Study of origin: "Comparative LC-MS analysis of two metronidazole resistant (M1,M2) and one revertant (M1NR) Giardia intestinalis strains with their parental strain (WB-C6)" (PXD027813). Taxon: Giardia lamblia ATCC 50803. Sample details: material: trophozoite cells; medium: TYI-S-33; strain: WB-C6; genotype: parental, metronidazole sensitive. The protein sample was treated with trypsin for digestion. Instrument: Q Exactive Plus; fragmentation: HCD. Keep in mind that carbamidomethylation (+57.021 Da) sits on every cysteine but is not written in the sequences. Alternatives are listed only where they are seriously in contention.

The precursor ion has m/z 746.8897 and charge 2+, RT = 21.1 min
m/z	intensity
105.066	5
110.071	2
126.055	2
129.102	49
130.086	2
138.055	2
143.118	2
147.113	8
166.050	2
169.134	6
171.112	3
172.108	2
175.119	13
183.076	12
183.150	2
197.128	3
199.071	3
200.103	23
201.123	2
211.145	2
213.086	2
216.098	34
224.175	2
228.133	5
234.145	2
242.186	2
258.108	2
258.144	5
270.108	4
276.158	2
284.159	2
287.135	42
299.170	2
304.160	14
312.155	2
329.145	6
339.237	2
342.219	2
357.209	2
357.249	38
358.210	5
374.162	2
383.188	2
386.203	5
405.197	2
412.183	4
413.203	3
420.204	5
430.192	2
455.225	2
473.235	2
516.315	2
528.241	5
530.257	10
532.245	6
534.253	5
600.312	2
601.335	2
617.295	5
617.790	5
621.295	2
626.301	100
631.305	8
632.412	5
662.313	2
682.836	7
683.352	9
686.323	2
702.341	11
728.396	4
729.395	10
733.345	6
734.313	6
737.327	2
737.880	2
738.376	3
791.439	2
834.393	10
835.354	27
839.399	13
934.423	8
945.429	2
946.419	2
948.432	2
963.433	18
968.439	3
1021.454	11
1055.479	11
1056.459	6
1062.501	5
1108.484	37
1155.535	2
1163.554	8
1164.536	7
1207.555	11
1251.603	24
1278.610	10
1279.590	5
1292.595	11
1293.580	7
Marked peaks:
110.071	immonium H
175.119	y1+
224.175	b2-H2O+
242.186	b2+
284.159	int. PVS
287.135	y2-NH3+
304.160	y2+
339.237	b3+
413.203	int. PVSE
420.204	y7++
528.241	y9++
530.257	y4+
617.295	y11-H2O++
617.790	y11-NH3++
621.295	int. PVSEHA
626.301	y11++
631.305	y5+
682.836	y12++
702.341	y6+
737.880	precursor-H2O++
738.376	precursor-NH3++
791.439	b7+
839.399	y7+
968.439	y8+
1055.479	y9+
1251.603	y11+
Assignment: KLPVSEHATPEER, almost certain, 99%
Modified residues: none
Monoisotopic mass: 1491.7682 Da
Explained intensity: 37%
Bonds covered: 11 of 12
From protein: Uncharacterized protein (GL50803_0011380, A8BGZ9)
Species: Giardia intestinalis
Residues the ladder does not order: P10-E11